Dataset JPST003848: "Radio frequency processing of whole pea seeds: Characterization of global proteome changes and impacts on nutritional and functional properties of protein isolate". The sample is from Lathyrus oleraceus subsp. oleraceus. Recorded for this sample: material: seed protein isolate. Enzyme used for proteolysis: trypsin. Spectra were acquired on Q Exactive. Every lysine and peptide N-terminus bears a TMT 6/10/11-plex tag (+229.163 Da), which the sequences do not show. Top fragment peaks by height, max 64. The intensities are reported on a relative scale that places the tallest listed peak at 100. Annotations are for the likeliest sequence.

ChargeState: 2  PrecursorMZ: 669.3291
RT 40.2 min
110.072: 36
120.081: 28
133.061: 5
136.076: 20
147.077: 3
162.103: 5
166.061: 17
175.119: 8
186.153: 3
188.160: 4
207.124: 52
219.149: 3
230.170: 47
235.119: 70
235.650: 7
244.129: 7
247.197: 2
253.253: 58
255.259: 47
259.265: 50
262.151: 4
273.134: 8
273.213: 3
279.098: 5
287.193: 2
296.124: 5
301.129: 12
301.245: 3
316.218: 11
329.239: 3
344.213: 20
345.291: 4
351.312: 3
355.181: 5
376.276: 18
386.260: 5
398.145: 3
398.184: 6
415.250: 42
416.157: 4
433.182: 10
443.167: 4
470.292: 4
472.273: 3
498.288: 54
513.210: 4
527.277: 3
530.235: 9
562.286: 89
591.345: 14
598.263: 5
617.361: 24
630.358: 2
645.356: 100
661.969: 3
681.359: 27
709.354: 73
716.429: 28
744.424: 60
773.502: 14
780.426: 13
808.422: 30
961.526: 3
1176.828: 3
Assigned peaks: 110.07 [imm H], 120.08 [imm F], 133.06 [y(1)], 136.08 [imm Y], 230.17 [cleaved tag], 279.10 [y(2)-17], 296.12 [y(2)], 316.22 [a(1)], 344.21 [b(1)], 398.18 [internal PHY], 415.25 [b(2)], 416.16 [y(3)-17], 433.18 [y(3)], 498.29 [b(3)-64], 513.21 [y(4)-17], 530.24 [y(4)], 562.29 [b(3)], 645.36 [b(4)-64], 681.36 [a(4)], 709.35 [b(4)], 744.42 [b(5)-64], 780.43 [a(5)], 808.42 [b(5)]
ID: NAM(+15.99)FVPHYN
Assignment confidence: high
Mods: oxidation on M3; Elemental formula: C58[13C]4H89N14[15N]O16S; Monoisotopic mass: 1336.6437 Da; Share of listed intensity explained: 57%; Bond coverage: 8 of 8; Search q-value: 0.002; Observed mass: 1336.644 Da; Termini: one end was not made by the enzyme; Stretches of unproven order: none